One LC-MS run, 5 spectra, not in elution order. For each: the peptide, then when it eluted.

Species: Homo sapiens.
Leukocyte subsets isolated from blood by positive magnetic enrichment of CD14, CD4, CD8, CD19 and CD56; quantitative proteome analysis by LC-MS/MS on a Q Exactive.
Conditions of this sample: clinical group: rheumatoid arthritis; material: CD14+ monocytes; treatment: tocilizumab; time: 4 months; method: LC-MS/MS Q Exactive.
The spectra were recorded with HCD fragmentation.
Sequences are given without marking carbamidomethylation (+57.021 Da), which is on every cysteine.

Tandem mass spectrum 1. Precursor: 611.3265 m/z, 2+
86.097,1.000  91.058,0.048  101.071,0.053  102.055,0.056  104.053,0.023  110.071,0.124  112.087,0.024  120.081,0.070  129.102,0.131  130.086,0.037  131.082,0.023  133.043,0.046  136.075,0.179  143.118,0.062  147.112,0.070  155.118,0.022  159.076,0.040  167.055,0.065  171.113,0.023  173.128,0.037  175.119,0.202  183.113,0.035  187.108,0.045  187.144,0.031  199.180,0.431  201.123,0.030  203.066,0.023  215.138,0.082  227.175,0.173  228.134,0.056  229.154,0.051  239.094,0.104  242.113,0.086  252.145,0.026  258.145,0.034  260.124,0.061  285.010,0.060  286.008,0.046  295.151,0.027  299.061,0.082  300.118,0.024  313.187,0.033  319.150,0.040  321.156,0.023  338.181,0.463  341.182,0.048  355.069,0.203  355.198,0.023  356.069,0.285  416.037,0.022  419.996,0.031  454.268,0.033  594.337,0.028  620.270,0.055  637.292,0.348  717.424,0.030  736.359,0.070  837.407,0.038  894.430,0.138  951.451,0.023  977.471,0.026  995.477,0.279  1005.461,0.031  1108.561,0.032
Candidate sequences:
1. ILTGTVPSDYR: near certain, 99%
Ion assignments: 86.10 [Imm-L/I], 112.09 [Imm-R-NH3], 131.08 [int. TG-CO], 136.08 [Imm-Y], 159.08 [int. TG], 173.13 [int. TV-CO], 175.12 [y1], 183.11 [int. TV-H2O], 187.14 [int. LT-CO], 199.18 [a2], 201.12 [int. TV], 203.07 [int. SD], 215.14 [int. LT], 227.18 [b2], 242.11 [int. TGT-H2O], 258.15 [int. GTV], 260.12 [int. TGT], 300.12 [int. PSD], 319.15 [y5++], 321.16 [y2-NH3], 338.18 [y2], 355.20 [int. GTVP], 620.27 [y5-NH3], 637.29 [y5], 736.36 [y6], 837.41 [y7], 894.43 [y8], 977.47 [y9-H2O], 995.48 [y9], 1108.56 [y10]
RT: 37.5 min

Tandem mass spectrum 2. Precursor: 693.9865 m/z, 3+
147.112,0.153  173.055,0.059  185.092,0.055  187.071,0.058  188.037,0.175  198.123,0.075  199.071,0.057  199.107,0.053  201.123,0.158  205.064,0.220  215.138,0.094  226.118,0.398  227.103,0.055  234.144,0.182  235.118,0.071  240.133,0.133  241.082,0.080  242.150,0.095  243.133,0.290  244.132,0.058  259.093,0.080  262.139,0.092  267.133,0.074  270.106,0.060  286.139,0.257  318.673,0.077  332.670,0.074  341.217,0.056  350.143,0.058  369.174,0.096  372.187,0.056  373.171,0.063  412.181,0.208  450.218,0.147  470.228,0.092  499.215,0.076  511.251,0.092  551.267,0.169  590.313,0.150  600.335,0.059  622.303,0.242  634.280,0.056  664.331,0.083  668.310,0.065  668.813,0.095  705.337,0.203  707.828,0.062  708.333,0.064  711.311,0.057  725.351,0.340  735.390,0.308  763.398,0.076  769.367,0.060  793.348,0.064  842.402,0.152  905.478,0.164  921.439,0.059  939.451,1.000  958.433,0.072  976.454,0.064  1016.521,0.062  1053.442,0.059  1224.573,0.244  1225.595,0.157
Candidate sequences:
1. GDLEESPQGEVPHDSLQDK: near certain, 99%
Ion assignments: 147.11 [y1], 173.06 [b2], 244.13 [y2-H2O], 262.14 [y2], 286.14 [b3], 350.14 [int. PHD], 372.19 [y3-H2O], 373.17 [y3-NH3], 412.18 [int. PQGE], 470.23 [y8++], 511.25 [y9-NH3++], 590.31 [y5], 668.31 [y12-NH3++], 668.81 [y12-NH3++ isotope], 705.34 [y6], 725.35 [y13++], 842.40 [y7], 921.44 [y8-H2O], 939.45 [y8], 1224.57 [y11]
RT: 31.7 min

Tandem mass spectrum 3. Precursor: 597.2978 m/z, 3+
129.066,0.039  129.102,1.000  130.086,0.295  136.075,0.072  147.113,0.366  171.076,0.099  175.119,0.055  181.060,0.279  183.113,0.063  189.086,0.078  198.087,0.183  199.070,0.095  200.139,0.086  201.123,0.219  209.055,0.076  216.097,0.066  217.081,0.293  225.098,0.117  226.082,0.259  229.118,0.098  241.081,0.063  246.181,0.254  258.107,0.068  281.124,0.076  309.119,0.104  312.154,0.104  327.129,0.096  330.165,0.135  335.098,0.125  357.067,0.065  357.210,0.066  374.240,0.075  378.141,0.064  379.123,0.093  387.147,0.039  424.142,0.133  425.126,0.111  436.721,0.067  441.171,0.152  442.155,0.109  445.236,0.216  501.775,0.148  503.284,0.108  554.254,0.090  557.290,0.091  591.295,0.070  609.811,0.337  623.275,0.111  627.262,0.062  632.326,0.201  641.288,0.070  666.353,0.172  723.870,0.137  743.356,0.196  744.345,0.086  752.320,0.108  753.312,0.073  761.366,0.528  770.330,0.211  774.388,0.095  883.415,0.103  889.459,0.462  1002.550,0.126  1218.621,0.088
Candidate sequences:
1. QNTDLSEIKEEEQVK: near certain, 99%
Ion assignments: 129.10 [y1-H2O], 130.09 [y1-NH3], 147.11 [y1], 183.11 [int. LS-H2O], 189.09 [int. TD-CO], 198.09 [int. NT-H2O], 199.07 [int. TD-H2O], 201.12 [int. LS], 216.10 [int. NT], 217.08 [int. TD], 225.10 [b2-H2O], 226.08 [b2-NH3], 229.12 [int. DL], 246.18 [y2], 258.11 [int. EQ], 312.15 [int. TDL-H2O], 327.13 [b3-NH3], 330.17 [int. TDL], 357.21 [y3-NH3], 374.24 [y3], 387.15 [int. EEQ], 436.72 [y7-NH3++], 441.17 [b4-H2O], 442.16 [b4-NH3], 445.24 [y7++], 501.78 [y8++], 503.28 [y4], 554.25 [b5-H2O], 557.29 [y9-H2O++], 591.30 [p-H2O+++], 609.81 [y10++], 632.33 [y5], 641.29 [b6-H2O], 666.35 [y11++], 723.87 [y12++], 743.36 [y6-H2O], 744.35 [y6-NH3], 761.37 [y6], 770.33 [b7-H2O], 774.39 [y13++], 883.42 [b8-H2O], 889.46 [y7], 1002.55 [y8], 1218.62 [y10]
RT: 28.4 min

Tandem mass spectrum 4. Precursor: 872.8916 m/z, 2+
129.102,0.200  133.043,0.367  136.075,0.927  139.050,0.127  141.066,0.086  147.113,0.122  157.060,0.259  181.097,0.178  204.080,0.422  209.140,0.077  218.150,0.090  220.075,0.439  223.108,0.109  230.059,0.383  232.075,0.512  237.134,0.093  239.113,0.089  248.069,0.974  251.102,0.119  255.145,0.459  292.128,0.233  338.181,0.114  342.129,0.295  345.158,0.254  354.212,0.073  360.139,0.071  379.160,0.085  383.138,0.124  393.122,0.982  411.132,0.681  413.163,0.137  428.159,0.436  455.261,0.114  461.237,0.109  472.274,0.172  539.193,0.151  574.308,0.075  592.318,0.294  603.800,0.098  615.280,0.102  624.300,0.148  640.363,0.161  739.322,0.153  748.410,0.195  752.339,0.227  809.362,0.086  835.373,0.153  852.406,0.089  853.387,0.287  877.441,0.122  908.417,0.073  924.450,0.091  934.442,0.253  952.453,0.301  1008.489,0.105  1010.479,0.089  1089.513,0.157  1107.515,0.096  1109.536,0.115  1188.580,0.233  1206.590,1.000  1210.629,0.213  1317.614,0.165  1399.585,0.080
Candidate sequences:
1. CSYQPTMEGVHTVHV: near certain, 99%
Ion assignments: 133.04 [a1], 136.08 [Imm-Y], 220.08 [a2], 223.11 [int. SY-CO], 230.06 [b2-H2O], 237.13 [y2-H2O], 239.11 [int. HT], 248.07 [b2], 251.10 [int. SY], 255.15 [y2], 292.13 [int. YQ], 338.18 [int. VHT], 354.21 [y3], 379.16 [int. SYQ], 383.14 [a3], 393.12 [b3-H2O], 411.13 [b3], 455.26 [y4], 539.19 [b4], 574.31 [y5-H2O], 592.32 [y5], 603.80 [y11++], 615.28 [int. PTMEGV], 748.41 [y7], 1008.49 [y9], 1109.54 [y10], 1188.58 [y11-H2O], 1206.59 [y11], 1317.61 [y12-NH3]
RT: 37.3 min

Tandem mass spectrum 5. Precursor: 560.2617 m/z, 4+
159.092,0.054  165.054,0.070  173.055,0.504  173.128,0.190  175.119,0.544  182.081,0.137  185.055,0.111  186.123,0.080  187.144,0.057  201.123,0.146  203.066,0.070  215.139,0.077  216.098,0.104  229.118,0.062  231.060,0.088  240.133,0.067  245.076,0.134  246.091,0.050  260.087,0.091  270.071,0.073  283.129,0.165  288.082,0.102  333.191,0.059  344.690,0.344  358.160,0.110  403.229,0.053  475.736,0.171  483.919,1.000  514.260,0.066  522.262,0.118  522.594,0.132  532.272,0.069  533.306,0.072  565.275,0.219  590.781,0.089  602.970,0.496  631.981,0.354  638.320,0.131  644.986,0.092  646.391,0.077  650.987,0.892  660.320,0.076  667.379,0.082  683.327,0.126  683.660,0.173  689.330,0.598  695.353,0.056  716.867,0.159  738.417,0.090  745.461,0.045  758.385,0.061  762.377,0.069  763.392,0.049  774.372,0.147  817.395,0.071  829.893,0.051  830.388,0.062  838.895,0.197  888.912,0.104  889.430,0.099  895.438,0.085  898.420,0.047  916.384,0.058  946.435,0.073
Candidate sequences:
1. GDDGSLEDIRTEFDREIDR: near certain, 99%
Ion assignments: 173.06 [b2], 173.13 [int. SL-CO], 175.12 [y1], 201.12 [int. SL], 203.07 [int. DD-CO], 229.12 [int. DI], 231.06 [int. DD], 245.08 [int. ED], 260.09 [a3], 270.07 [b3-H2O], 288.08 [b3], 344.69 [y5++], 358.16 [int. LED], 403.23 [y3], 475.74 [y7++], 483.92 [y11+++], 514.26 [y4-H2O], 522.26 [y12+++], 522.59 [y12+++ isotope], 532.27 [y4], 565.28 [y13+++], 590.78 [y9++], 602.97 [y14+++], 631.98 [y15+++], 650.99 [y16+++], 660.32 [y10-NH3++], 689.33 [y17+++], 716.87 [y11-NH3++], 774.37 [y12-NH3++], 838.90 [y13-NH3++], 895.44 [y14-NH3++]
RT: 64.8 min